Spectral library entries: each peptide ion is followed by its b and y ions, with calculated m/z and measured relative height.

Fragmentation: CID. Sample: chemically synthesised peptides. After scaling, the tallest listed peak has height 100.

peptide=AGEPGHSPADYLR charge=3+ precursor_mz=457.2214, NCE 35
129.066 1 b2
175.119 1 y1
226.137 1 y3²⁺
258.108 8 b3
275.124 1 b6²⁺
283.650 1 y4²⁺
288.203 1 y2
318.640 1 b7²⁺
319.169 1 y5²⁺
355.161 1 b4
367.167 1 b8²⁺
367.695 2 y6²⁺
402.685 4 b9²⁺
411.211 1 y7²⁺
412.183 1 b5
451.266 6 y3
460.199 1 b10²⁺
479.741 1 y8²⁺
508.251 2 y9²⁺
541.731 1 b11²⁺
549.242 1 b6
556.778 100 y10²⁺
566.293 4 y4
598.273 1 b12²⁺
621.299 7 y11²⁺
636.274 1 b7
637.330 1 y5
649.810 6 y12²⁺
733.326 1 b8
734.383 1 y6
804.363 1 b9
821.415 1 y7
919.390 1 b10
958.474 1 y8
1015.496 1 y9
1082.454 1 b11

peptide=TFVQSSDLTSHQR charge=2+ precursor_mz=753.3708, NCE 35
249.123 22 b2
303.178 15 y2
348.192 12 b3
371.204 2 y6²⁺
440.236 14 y3
472.233 1 y8²⁺
476.250 3 b4
515.749 3 y9²⁺
527.268 42 y4
563.282 6 b5
579.779 19 y10²⁺
628.316 40 y5
629.313 100 y11²⁺
650.314 1 b6
666.315 1 b12²⁺
702.847 5 y12²⁺
741.400 35 y6
765.341 4 b7
856.427 27 y7
878.425 4 b8
943.459 55 y8
979.473 5 b9
1030.491 88 y9
1066.505 3 b10
1158.550 39 y10
1203.564 10 b11
1257.618 13 y11
1331.623 11 b12

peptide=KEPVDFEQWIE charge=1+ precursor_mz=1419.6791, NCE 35
447.224 1 y3
454.266 1 b4
569.293 10 b5
575.282 1 y4
704.325 4 y5
716.361 18 b6
845.404 15 b7
851.393 3 y6
966.420 1 y7
973.463 17 b8
1065.489 1 y8
1159.542 46 b9
1162.542 26 y9
1272.626 100 b10
1291.584 3 y10

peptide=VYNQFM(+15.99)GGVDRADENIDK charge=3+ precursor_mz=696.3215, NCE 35
245.137 1 y4²⁺
262.140 1 y2
263.139 6 b2
367.172 1 y6²⁺
375.224 1 y3
377.182 3 b3
402.690 1 y7²⁺
480.741 1 y8²⁺
489.267 1 y4
505.241 3 b4
538.254 2 y9²⁺
587.789 1 y10²⁺
616.299 1 y11²⁺
618.309 3 y5
642.296 1 b11²⁺
644.810 10 y12²⁺
652.309 4 b5
718.328 14 y13²⁺
733.336 1 y6
735.328 2 b13²⁺
791.862 33 y14²⁺
799.344 2 b6
804.373 1 y7
855.891 14 y15²⁺
856.366 14 b7
856.870 5 b15²⁺
912.913 100 y16²⁺
913.387 100 b8
913.412 100 b16²⁺
960.474 1 y8
970.926 1 b17²⁺
994.444 9 y17²⁺
1012.456 1 b9
1075.501 1 y9
1127.483 1 b10
1283.584 1 b11
1354.621 1 b12
1435.648 1 y13
1469.648 1 b13
1598.690 1 b14